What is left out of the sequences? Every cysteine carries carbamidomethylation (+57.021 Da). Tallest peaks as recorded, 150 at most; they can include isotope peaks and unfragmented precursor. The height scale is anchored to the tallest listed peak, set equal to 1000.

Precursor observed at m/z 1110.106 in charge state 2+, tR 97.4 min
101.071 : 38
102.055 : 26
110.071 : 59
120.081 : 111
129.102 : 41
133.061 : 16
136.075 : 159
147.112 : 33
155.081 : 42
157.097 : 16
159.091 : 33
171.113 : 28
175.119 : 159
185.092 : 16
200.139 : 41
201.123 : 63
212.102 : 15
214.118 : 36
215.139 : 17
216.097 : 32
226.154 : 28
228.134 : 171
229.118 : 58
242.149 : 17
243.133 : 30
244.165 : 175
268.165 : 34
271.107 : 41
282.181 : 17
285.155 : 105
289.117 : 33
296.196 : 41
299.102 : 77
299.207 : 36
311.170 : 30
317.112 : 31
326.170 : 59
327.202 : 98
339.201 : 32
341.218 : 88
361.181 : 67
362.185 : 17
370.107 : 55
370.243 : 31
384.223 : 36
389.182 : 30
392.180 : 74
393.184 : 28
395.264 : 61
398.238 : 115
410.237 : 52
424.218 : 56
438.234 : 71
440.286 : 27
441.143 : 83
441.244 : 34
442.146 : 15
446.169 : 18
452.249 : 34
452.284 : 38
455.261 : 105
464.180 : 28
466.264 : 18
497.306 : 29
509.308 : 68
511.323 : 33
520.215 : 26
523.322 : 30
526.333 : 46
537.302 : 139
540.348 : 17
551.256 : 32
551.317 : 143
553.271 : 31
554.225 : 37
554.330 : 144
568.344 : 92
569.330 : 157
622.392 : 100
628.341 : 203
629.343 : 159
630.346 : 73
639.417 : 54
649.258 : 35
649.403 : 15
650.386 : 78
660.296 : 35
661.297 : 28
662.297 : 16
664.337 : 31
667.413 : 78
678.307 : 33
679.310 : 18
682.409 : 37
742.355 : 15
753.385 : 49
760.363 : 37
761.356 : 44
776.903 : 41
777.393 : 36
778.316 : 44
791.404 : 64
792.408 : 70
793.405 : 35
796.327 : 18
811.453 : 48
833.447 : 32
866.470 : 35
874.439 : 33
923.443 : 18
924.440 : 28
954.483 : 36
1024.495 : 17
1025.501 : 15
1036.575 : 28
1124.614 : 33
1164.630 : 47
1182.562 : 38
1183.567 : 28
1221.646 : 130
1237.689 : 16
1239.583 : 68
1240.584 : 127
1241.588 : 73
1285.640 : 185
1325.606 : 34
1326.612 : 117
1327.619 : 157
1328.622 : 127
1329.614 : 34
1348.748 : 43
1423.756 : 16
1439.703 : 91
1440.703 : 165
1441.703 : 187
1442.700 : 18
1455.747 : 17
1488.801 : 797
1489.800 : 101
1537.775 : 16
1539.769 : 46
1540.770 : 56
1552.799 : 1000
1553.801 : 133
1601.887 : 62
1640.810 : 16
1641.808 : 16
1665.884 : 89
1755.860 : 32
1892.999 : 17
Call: GVAVNLIPGLPAYILFM(ox)CVR
Posterior probability: 90%
Other possibilities: n/a
Modifications: oxidation on M17; Molecular formula: C103H167N25O25S2; Matched intensity: 45%; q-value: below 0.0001; Protein: Unconventional myosin-Va (Myo5a, Q99104); Species: Mus musculus; Order taken from the database: G1-V2, G9-L10, P11-Y13, I14-V19
Peaks accounted for: 120.081 F immonium, 129.102 a2, 136.075 Y immonium, 157.097 b2, 175.119 y1, 200.139 a3, 228.134 b3, 268.165 IPG internal, 282.181 LPA internal, 285.155 AVN internal, 299.207 a4, 327.202 b4, 339.201 GLPA internal, 341.218 NLI internal, 384.223 VAVN internal, 398.238 AVNL internal, 424.218 b5-17, 440.286 VNLI internal, 441.244 b5, 526.333 a6, 537.302 b6-17, 554.330 b6, 639.417 a7, 649.403 b7-18, 650.386 b7-17, 667.413 b7, 776.903 y13^2, 833.447 y14^2, 954.483 y7, 1221.646 y10-64, 1285.640 y10, 1455.747 y12, 1488.801 y13-64, 1489.800 y13-64 13C, 1552.799 y13, 1553.801 y13 13C, 1601.887 y14-64, 1665.884 y14, 1892.999 y16

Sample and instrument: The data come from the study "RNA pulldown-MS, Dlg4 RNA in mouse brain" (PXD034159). The sample was prepared from Mus musculus. Sample conditions: material: brain lysate; extract: RNA pulldown eluate (biotin elution). The digesting enzyme was trypsin. Which instrument? Q Exactive HF.